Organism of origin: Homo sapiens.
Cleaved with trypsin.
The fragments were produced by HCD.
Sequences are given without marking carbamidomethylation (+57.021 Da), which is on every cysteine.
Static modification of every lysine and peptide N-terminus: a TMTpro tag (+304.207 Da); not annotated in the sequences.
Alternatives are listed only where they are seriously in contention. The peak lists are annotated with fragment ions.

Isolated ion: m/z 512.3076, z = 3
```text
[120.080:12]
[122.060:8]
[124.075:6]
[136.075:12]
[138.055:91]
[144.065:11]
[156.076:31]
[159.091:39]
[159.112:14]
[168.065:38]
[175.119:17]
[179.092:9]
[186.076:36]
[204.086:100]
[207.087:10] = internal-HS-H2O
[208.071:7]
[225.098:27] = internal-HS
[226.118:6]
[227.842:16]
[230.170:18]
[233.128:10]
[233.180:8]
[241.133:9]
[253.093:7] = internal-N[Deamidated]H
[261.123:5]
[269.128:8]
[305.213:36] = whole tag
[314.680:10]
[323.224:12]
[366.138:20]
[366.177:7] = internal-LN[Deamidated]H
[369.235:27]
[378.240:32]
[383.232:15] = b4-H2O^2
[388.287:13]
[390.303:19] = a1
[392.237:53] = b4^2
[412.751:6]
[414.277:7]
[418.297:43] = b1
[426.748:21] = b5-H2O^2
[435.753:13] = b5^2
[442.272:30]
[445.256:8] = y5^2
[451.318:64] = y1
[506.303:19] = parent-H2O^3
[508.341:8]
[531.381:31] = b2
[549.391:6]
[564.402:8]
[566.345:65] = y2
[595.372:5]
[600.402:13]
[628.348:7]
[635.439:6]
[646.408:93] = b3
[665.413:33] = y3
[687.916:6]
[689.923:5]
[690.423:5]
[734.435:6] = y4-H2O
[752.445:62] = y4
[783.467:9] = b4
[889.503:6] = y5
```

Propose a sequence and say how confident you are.
#1 ILN[Deamidated]HSVDK - 0.90
#2 IIN[Deamidated]HSVDK - 0.10

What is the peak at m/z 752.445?
m/z 752.445 is labelled y4, which refers to the last 4 residues (SVDK), charge 1+.

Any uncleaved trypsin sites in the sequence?
None were missed.